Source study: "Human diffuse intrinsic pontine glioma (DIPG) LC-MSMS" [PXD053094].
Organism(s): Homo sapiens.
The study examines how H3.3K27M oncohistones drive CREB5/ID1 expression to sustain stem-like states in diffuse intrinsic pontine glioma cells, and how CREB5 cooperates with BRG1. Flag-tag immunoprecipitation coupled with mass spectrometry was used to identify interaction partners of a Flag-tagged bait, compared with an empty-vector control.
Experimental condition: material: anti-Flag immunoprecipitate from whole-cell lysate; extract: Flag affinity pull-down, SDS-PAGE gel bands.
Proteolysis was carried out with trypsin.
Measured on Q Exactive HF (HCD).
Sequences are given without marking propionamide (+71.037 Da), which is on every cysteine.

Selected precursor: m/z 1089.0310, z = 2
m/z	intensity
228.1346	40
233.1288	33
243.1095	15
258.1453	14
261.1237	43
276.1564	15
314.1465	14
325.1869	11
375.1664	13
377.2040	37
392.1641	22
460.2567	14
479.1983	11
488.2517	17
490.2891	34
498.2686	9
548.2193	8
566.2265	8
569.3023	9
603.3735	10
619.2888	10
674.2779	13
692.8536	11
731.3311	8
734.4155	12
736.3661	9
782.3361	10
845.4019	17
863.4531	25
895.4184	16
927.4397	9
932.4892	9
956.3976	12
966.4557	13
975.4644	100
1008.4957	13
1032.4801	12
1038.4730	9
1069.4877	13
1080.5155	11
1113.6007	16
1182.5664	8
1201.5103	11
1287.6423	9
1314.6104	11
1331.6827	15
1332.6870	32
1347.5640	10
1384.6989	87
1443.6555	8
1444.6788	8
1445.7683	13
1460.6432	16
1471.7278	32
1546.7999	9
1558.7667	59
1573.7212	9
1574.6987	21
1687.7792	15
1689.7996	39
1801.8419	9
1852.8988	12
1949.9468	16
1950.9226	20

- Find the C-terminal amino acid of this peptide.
  Lysine (K)

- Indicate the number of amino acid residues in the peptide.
  It contains 18 residues.

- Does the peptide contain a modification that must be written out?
  No modification to report.

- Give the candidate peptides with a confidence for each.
  INPYMSSPCHIEMILTEK
Assignment confidence: firm
Other possibilities: none close

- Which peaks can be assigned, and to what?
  {"b2": 228.1346, "int. PY-28": 233.1288, "y2-18": 258.1453, "int. PY": 261.1237, "y2": 276.1564, "b3": 325.1869, "int. NPY": 375.1664, "y3": 377.2040, "int. PYM": 392.1641, "a4": 460.2567, "int. PYMS": 479.1983, "b4": 488.2517, "y4": 490.2891, "int. PYMSS": 566.2265, "y5": 603.3735, "b5": 619.2888, "y11(2+)": 692.8536, "y6": 734.4155, "y12(2+)": 736.3661, "int. PCHIEM": 782.3361, "y14(2+)": 845.4019, "y7": 863.4531, "y16-18(2+)": 966.4557, "y16(2+)": 975.4644, "y17(2+)": 1032.4801, "precursor-17(2+)": 1080.5155, "y9": 1113.6007, "b10": 1201.5103, "y10": 1287.6423, "b11": 1314.6104, "y11": 1384.6989, "b12": 1443.6555, "y12": 1471.7278, "y13": 1558.7667, "b13": 1574.6987, "b14": 1687.7792, "y14": 1689.7996, "y15": 1852.8988, "y16": 1949.9468}

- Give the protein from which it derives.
  Large ribosomal subunit protein uL22 (RPL17, P18621), residues 136 to 153.

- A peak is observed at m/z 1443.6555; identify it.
  The ion b12 accounts for m/z 1443.6555: the first 12 residues (INPYMSSPCHIE), charge 1+.